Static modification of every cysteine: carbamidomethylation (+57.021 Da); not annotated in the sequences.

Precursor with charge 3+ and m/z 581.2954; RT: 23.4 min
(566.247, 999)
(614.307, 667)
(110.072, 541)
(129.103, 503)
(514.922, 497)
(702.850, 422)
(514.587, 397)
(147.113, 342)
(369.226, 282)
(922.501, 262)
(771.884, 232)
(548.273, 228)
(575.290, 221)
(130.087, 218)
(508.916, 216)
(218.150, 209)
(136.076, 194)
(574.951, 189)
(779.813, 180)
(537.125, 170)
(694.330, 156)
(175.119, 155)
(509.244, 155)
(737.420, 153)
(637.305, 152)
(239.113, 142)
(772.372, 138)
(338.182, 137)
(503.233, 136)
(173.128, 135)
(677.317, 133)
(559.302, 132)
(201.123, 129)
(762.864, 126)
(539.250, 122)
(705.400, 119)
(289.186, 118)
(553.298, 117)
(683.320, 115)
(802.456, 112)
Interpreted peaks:
mz,ion
147.113,y1 +K
218.150,y2 +A
289.186,y3 +A
553.298,y5 +TY
737.420,y7 +AL
922.501,y9 +GQ
702.850,y14^2
514.587,y15^3 +H
548.273,y16^3 +T
201.123,b2 +VT
338.182,b3 +H
503.233,b10^2
762.864,b15^2
129.103,y1-H2O
130.087,y1-NH3
694.330,y14-NH3^2
637.305,b13-NH3^2
173.128,a2
575.290,precursor-H2O^3
239.113,int. TH
110.072,Imm-H
136.076,Imm-Y
514.922,y15^3 iso1
Best candidate: VTHSSGNHGQALTYAAK, 0.99
Mods: none; Calculated monoisotopic mass: 1740.8543 Da; Precursor mass error: +5.7 ppm; Protein's organism: Homo sapiens; Neutral mass: 1740.864 Da; Order taken from the database: S4-H8, G9-Q10, A11-L12, T13-Y14

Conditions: This sample is of Homo sapiens origin. Method used for fragmentation: HCD.